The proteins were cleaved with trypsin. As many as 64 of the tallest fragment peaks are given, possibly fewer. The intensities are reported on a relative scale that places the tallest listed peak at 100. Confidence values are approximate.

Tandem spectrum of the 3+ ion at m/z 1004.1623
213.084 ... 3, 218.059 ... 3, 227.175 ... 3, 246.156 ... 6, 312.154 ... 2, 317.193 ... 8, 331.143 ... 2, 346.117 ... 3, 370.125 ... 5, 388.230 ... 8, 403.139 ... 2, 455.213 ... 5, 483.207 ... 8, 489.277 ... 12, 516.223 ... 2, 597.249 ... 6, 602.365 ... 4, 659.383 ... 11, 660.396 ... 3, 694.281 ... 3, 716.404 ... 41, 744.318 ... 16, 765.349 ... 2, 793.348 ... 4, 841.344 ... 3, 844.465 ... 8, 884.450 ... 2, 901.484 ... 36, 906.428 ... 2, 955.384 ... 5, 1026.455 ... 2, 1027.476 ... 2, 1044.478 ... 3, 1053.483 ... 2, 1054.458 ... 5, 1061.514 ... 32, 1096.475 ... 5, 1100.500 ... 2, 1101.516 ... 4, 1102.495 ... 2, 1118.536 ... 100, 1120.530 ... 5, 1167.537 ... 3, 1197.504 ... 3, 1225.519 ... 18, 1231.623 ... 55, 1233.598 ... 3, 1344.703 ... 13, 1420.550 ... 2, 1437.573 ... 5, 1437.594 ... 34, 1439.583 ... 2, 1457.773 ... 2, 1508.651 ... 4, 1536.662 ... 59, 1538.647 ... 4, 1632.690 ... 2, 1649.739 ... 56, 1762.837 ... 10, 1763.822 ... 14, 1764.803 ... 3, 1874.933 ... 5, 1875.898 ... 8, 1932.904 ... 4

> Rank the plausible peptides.
* QEEINFTNHEPDVLILGC(cam)GQGGLTAAAR (confidence 99%)

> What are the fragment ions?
[(218.059, "internal-GC(cam)"), (227.175, "internal-LI"), (246.156, "y2"), (312.154, "internal-PDV"), (317.193, "y3"), (331.143, "internal-LGC(cam)"), (346.117, "internal-C(cam)GQ"), (370.125, "b3-NH3"), (388.230, "y4"), (403.139, "internal-GC(cam)GQ"), (483.207, "b4-NH3"), (489.277, "y5"), (597.249, "b5-NH3"), (602.365, "y6"), (659.383, "y7"), (716.404, "y8"), (744.318, "b6-NH3"), (844.465, "y9"), (884.450, "y10-NH3"), (901.484, "y10"), (1044.478, "y11-NH3"), (1061.514, "y11"), (1096.475, "b9-NH3"), (1101.516, "y12-NH3"), (1118.536, "y12"), (1167.537, "b21-H2O++"), (1225.519, "b10-NH3"), (1231.623, "y13"), (1344.703, "y14"), (1437.594, "b12-NH3"), (1536.662, "b13-NH3"), (1649.739, "b14-NH3"), (1762.837, "b15-NH3"), (1874.933, "b16-H2O"), (1875.898, "b16-NH3")]